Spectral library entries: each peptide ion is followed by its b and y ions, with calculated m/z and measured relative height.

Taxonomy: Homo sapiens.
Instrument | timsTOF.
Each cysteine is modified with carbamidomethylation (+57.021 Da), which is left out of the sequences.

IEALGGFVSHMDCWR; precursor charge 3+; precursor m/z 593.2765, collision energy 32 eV
243.1339 64 b2
314.1711 87 b3
452.6813 70 y6++
496.1973 56 y7++
521.2289 64 y3
545.7315 97 y8++
619.2657 61 y9++
636.2559 87 y4
647.7764 63 y10++
676.2872 100 y11++
732.8292 95 y12++
767.2963 25 y5
768.3477 57 y13++
832.8690 87 y14++
904.3552 86 y6
991.3873 90 y7
1090.4557 51 y8
1294.5455 40 y10
1351.5670 23 y11

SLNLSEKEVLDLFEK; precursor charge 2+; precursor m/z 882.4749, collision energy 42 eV
276.1554 65 y2
315.1663 65 b3
423.2238 54 y3
428.2504 61 b4
536.3079 90 y4
644.3250 37 b6
651.3348 41 y5
764.4189 100 y6
772.4199 89 b7
863.4873 61 y7
901.4625 43 b8
992.5299 55 y8
1000.5309 43 b9
1120.6249 78 y9
1228.6420 42 b11
1336.6995 29 y11
1341.7261 25 b12
1449.7836 54 y12
1488.7944 44 b13

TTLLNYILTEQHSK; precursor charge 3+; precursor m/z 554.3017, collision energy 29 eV
316.1867 36 b3
371.2037 10 y3
421.7220 10 y7++
478.2640 42 y8++
499.2623 11 y4
543.3137 27 b5
559.7957 16 y9++
616.8171 18 y10++
628.3049 40 y5
673.3591 40 y11++
706.3770 18 b6
729.3526 10 y6
729.9012 49 y12++
819.4611 35 b7
842.4366 100 y7
955.5208 28 y8
1118.5841 20 y9
1232.6270 16 y10

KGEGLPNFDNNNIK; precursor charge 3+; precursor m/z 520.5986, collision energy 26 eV
359.1799 7 y6++
374.2398 19 y3
432.7141 30 y7++
485.2718 100 b5
488.2827 5 y4
538.2620 24 y9++
582.3246 23 b6
602.3256 30 y5
696.3675 50 b7
707.3415 21 b13++
716.3468 15 y13++
717.3526 45 y6
843.4359 15 b8
864.4210 14 y7
958.4629 14 b9
978.4639 23 y8
1075.5167 15 y9

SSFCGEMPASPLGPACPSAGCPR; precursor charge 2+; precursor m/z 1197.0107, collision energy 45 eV
272.1717 100 y2
744.3458 31 y7
799.2750 65 b7
967.3648 21 b9
1054.3969 72 b10
1072.4663 45 y10
1264.5337 25 b12
1339.6245 22 y13

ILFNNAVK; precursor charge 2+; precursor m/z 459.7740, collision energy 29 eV
246.1812 11 y2
317.2183 13 y3
431.2613 8 y4
545.3042 38 y5
602.3297 10 b5
673.3668 6 b6
692.3726 100 y6
805.4567 22 y7

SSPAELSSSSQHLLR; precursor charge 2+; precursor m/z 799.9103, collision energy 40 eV
272.1241 57 b3
288.2030 85 y2
343.1612 59 b4
401.2871 25 y3
472.2038 100 b5
538.3460 64 y4
585.2878 50 b6
666.4045 49 y5
753.4366 77 y6
759.3519 77 b8
840.4686 57 y7
927.5007 38 y8
933.4160 47 b10
1014.5327 37 y9
1061.4746 50 b11
1127.6167 52 y10
1198.5334 36 b12
1256.6593 16 y11
1424.7493 47 y13

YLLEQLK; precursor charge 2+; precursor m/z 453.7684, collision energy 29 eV
260.1969 100 y2
388.2554 28 y3
390.2387 87 b3
517.2980 73 y4
630.3821 85 y5
743.4662 57 y6